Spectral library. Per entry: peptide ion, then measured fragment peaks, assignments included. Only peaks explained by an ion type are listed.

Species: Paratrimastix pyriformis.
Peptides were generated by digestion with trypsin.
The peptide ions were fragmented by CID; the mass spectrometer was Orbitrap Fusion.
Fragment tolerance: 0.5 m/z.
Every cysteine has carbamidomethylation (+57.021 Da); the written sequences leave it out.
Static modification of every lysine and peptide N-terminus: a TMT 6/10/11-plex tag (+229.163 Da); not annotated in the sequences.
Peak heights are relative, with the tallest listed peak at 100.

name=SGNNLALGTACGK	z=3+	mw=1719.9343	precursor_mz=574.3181
       mz    Height     label
-----------------------------
   332.62         3    y4(2+)
   376.30         7        y1
   383.25         4    y5(2+)
   393.72        11    b6(2+)
   402.66        14 y6-H2O(2+)
   411.76         5    y6(2+)
   433.29        31        y2
   434.19         3    y2 13C
   450.32        10    b7(2+)
   459.23        11 y7-H2O(2+)
   468.19         4    y7(2+)
   478.73         6    b8(2+)
   494.77         3 y8-H2O(2+)
   520.23        11 b9-H2O(2+)
   529.34        16    b9(2+)
   555.83       100 b10-H2O(2+)
   560.19         3    y9(2+)
   564.88        27   b10(2+)
   568.27        46 parent-H2O(3+)
   593.24        50        y3
   594.23         8    y3 13C
   602.20         4        b4
   635.87        13 b11-H2O(2+)
   644.85        15   b11(2+)
   664.35         8        y4
   673.30         5   b12(2+)
   715.35         2        b5
   765.40         3        y5
   786.36        14        b6
   787.45         3    b6 13C
   822.35         5        y6
   899.44        11        b7
   956.45         2        b8
  1128.59         2       b10
$$$$
Assignment confidence: 99%

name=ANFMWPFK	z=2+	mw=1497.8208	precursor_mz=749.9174
       mz    Height     label
-----------------------------
   301.28         5        b1
   376.27        22        y1
   415.18        10        b2
   523.31         7        y2
   534.31        15        a3
   562.31        19        b3
   620.32       100        y3
   621.42         7    y3 13C
   665.33        10        a4
   693.32        43        b4
   741.33        45 parent-H2O(2+)
   789.42         4    y4-NH3
   806.46        31        y4
   807.57         3    y4 13C
   879.46        66        b5
   937.67        16        y5
  1084.50         8        y6
  1123.66         8        b7
  1198.69         9        y7
$$$$
Assignment confidence: 99%